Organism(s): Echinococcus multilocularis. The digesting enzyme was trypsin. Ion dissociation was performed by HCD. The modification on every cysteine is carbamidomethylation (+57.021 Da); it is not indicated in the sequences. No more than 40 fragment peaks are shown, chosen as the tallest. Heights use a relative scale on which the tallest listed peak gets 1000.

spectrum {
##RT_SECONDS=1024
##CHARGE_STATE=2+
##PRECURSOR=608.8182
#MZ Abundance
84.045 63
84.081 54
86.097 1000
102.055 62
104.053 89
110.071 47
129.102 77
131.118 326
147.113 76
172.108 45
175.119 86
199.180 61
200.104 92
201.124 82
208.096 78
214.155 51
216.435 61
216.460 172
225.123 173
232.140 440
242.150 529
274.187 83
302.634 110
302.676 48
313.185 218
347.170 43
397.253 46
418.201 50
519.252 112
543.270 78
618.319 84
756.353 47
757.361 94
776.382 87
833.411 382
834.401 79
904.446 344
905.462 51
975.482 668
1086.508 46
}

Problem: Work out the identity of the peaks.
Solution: y1 +R (175.119); y2 +G (232.140); y3 +D (347.170); y4 +A (418.201); y5 +T (519.252); y6 +V (618.319); y8 +GT (776.382); y9 +G (833.411); y10 +A (904.446); y11 +A (975.482); b2 +IQ (242.150); b3 +A (313.185); y12-NH3 (1086.508); y12-H2O^2 (543.270); b2-NH3 (225.123); a2 (214.155); int. QA-CO (172.108); int. QA (200.104); int. TV (201.124); Q-NH3 immonium (84.045); L/I immonium (86.097)

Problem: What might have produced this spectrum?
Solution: IQAAGGTVTADGR
Confidence in the match: 0.99

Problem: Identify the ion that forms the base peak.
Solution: m/z 86.097: L/I immonium, the immonium ion of leucine or isoleucine.

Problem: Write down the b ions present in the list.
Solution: b2 and b3.

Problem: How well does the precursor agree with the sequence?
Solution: The theoretical m/z is 608.8177, which gives an error of +0.9 ppm.